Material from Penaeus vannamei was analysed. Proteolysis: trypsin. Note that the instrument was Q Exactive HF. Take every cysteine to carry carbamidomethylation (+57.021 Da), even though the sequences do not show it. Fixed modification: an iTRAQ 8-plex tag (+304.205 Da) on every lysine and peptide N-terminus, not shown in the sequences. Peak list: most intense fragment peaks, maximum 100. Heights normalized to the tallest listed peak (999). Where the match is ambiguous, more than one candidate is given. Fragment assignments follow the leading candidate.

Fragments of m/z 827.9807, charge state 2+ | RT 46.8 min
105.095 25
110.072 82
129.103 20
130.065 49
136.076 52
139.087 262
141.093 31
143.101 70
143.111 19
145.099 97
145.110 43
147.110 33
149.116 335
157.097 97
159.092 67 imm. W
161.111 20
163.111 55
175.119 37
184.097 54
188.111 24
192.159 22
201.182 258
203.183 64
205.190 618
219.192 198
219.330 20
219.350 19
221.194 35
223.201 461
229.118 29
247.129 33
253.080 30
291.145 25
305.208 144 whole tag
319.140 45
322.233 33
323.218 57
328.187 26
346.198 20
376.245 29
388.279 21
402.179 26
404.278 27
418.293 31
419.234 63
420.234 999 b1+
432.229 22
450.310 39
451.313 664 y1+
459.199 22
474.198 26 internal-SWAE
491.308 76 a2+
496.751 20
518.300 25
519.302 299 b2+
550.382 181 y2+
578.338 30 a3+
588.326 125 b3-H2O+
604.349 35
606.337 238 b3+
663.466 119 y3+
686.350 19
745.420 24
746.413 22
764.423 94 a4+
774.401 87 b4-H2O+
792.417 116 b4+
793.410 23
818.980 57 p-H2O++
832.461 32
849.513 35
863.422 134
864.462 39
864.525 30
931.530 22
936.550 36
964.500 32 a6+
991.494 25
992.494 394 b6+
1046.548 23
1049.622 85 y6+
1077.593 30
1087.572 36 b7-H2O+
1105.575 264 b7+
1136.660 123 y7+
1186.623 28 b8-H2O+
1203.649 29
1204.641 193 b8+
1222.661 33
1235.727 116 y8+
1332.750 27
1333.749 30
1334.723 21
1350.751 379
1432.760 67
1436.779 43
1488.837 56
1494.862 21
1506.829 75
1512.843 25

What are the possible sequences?
DVSWAELVK
Estimated probability: 0.99
Runners-up: none

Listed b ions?
b1, b2, b3, b4, b6, b7 and b8.

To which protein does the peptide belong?
Xanthine dehydrogenase (C7M84_013571, A0A3R7NW33), residues 1064 to 1072.